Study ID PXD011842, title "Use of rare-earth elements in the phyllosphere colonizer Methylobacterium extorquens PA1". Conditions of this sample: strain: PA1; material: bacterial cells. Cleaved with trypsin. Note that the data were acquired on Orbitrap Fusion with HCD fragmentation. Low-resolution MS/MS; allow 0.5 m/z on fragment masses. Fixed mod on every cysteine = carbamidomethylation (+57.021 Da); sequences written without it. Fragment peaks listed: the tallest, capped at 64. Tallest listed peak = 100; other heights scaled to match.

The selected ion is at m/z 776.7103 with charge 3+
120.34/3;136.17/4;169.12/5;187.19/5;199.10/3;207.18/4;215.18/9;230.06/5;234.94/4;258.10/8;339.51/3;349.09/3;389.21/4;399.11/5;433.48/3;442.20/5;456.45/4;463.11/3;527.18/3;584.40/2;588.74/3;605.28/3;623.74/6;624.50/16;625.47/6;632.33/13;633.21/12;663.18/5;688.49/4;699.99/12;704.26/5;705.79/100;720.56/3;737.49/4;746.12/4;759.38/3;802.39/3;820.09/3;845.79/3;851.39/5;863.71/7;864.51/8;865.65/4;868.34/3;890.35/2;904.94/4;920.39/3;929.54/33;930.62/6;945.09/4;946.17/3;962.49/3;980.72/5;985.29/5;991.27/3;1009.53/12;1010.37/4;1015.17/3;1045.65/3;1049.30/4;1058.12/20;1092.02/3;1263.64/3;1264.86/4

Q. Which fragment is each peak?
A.
y4	456.45
y6	624.50
y7	737.49
y9	980.72
y11^2	632.33
y14^2	820.09
y15^2	863.71
b2	215.18
y7-NH3	720.56
a2	187.19
y18^3 or y12^2	705.79
imm. F	120.34
y6 iso1	625.47

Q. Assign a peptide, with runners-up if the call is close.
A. VDPCMSEVFPWDKIPAAHTK 99%

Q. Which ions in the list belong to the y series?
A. y4, y6, y7, y9, y11, y14 and y15.

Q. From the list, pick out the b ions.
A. b2.

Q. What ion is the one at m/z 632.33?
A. For m/z 632.33, the assignment is y11^2: the last 11 residues (PWDKIPAAHTK), charge 2+.

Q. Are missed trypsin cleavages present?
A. 1, namely after K13.